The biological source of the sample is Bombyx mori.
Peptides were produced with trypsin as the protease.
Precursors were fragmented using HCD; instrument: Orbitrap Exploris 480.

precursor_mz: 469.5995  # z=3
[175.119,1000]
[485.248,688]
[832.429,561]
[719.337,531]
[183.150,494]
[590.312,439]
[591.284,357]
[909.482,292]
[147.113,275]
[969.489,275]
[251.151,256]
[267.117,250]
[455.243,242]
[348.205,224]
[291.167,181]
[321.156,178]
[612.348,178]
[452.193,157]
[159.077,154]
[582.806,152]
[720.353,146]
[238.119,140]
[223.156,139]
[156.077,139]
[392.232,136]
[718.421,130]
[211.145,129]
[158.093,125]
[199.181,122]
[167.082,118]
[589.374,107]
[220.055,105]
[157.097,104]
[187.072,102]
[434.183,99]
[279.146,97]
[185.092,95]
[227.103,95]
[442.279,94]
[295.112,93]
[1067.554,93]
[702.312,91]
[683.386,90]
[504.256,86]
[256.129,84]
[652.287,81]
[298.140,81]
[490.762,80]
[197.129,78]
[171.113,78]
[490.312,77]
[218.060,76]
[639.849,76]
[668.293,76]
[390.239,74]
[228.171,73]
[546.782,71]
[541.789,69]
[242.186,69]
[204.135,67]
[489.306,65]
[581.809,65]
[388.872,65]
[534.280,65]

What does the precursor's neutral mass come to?
1405.777 Da, calculated as (m/z − 1.00728) × 3.

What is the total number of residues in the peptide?
Length: 12 residues.

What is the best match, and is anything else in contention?
KVPIHLQSSQNR
Certainty: firm, 99%

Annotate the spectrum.
158.093 [y1-17], 175.119 [y1], 197.129 [internal-VP], 211.145 [b2-17], 223.156 [internal-IH-28], 228.171 [b2], 251.151 [internal-IH], 348.205 [internal-PIH], 485.248 [y8^2], 504.256 [y4], 541.789 [y9^2], 581.809 [y10-17^2], 590.312 [y10^2], 591.284 [y5], 639.849 [y11^2], 702.312 [y6-17], 719.337 [y6], 832.429 [y7], 969.489 [y8]
Looks chimeric with: LKPSAPEAPKPDR, 3+, precursor 469.27. Ions: 242.186 [b2], 612.348 [y5], 683.386 [y6], 909.482 [y8], 1067.554 [y10]